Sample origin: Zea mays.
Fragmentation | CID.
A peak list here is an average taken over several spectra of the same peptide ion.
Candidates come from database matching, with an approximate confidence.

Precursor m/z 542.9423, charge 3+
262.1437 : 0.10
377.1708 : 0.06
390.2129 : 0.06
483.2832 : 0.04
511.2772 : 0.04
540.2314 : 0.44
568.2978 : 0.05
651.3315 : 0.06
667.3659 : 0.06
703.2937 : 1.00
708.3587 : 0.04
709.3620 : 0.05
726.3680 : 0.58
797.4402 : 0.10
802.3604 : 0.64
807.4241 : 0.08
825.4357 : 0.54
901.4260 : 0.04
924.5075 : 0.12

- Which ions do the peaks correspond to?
  y2: 262.1437
y3: 377.1708
y4: 540.2314
y5: 703.2937
y6: 802.3604
y7: 901.4260
b5: 483.2832
b8: 726.3680
b9: 825.4357
b10: 924.5075
b7-H2O: 651.3315
b8-H2O: 708.3587
b9-H2O: 807.4241
a9: 797.4402

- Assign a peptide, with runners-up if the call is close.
  GTKPVADGVVYYDSR [almost certain]

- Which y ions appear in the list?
  y2, y3, y4, y5, y6 and y7.

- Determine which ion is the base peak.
  Peak m/z 703.2937 -> y5: the last 5 residues (YYDSR), charge 1+.

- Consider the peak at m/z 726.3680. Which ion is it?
  Peak at m/z 726.3680, assigned b8: the first 8 residues (GTKPVADG), charge 1+.

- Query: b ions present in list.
  b5, b8, b9 and b10.